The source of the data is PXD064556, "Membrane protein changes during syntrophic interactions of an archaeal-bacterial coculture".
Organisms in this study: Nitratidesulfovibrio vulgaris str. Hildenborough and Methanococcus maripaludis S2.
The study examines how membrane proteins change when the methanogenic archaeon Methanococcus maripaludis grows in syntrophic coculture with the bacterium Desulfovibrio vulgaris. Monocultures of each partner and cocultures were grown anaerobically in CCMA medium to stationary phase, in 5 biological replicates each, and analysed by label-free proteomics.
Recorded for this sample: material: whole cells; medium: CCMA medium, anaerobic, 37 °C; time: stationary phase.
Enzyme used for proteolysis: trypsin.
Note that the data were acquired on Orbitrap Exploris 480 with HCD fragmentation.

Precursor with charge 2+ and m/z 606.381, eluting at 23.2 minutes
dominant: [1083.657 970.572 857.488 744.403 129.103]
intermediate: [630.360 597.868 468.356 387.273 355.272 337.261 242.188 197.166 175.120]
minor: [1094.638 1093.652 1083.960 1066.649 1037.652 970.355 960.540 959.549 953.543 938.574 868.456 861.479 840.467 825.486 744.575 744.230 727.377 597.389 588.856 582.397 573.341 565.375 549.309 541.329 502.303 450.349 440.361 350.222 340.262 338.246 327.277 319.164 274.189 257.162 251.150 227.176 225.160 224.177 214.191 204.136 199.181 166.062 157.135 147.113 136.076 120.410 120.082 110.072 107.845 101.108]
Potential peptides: {"KLILNGADIVR": 0.99}
Modifications: none; Elemental formula: C54H98N16O15; Monoisotopic mass: 1210.7398 Da; Bonds covered: 10 of 10; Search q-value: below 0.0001; Organism: Nitratidesulfovibrio vulgaris; Order not shown by the fragments: none
Peak identities:
  175.120 y(1)
  274.189 y(2)
  387.273 y(3)
  502.303 y(4)
  573.341 y(5)
  630.360 y(6)
  744.403 y(7)
  857.488 y(8)
  970.572 y(9)
  1083.657 y(10)
  242.188 b(2)
  355.272 b(3)
  468.356 b(4)
  582.397 b(5)
  825.486 b(8)
  938.574 b(9)
  257.162 y(2)-NH3
  727.377 y(7)-NH3
  840.467 y(8)-NH3
  953.543 y(9)-NH3
  224.177 b(2)-H2O
  225.160 b(2)-NH3
  337.261 b(3)-H2O
  338.246 b(3)-NH3
  450.349 b(4)-H2O
  565.375 b(5)-NH3
  101.108 a(1)
  214.191 a(2)
  327.277 a(3)
  440.361 a(4)
  597.868 precursor-NH3^2+
  199.181 internal LI-CO
  227.176 internal LI
  340.262 internal LIL